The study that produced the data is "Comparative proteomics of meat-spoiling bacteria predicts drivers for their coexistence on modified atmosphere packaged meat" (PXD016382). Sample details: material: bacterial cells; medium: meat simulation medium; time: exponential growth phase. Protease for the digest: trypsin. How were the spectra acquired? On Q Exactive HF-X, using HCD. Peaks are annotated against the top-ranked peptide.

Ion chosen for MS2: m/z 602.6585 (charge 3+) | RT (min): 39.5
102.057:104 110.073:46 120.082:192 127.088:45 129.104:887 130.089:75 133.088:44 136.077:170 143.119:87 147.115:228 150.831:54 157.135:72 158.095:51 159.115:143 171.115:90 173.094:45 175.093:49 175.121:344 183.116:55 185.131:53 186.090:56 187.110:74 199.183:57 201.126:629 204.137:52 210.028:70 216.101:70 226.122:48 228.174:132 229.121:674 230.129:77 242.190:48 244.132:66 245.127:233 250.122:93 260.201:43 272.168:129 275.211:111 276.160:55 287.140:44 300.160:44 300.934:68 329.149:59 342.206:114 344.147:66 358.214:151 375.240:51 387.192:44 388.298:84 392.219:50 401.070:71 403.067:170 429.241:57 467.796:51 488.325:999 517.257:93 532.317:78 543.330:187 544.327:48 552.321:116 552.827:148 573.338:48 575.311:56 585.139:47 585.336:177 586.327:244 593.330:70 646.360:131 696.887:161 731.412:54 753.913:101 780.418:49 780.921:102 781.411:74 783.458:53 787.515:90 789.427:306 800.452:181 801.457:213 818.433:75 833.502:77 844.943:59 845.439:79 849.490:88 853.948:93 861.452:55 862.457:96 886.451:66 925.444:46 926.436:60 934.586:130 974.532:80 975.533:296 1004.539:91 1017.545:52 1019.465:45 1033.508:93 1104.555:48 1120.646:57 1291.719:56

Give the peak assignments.
129.104  y1-H2O
229.121  b2
201.126  a2
789.427  y15(2+)
147.115  y1
120.082  immonium F
696.887  y13(2+)
552.827  y10-NH3(2+) isotope
646.360  y12(2+)
934.586  y8
272.168  a3
552.321  y10-NH3(2+)
275.211  y2
102.057  immonium E
780.921  y15-NH3(2+)
753.913  y14(2+)
853.948  y16(2+)
787.515  y7
388.298  y3
845.439  y16-NH3(2+)
532.317  y9(2+)
130.089  y1-NH3
844.943  y16-H2O(2+)
1120.646  y10
1291.719  y12
467.796  y8(2+)
780.418  y15-H2O(2+)
1019.465  b10
287.140  int(ANT)
300.160  b3

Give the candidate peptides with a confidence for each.
VEANTGNGEFGQTILKK (confidence 99%)

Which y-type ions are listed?
y1, y2, y3, y7, y8, y9, y10, y12, y13, y14, y15 and y16.

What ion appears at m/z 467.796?
m/z 467.796 = y8(2+); the last 8 residues (FGQTILKK), charge 2+.

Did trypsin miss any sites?
After K16; 1 in total.

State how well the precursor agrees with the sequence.
We calculate m/z 602.6513, so the error is +12.0 ppm.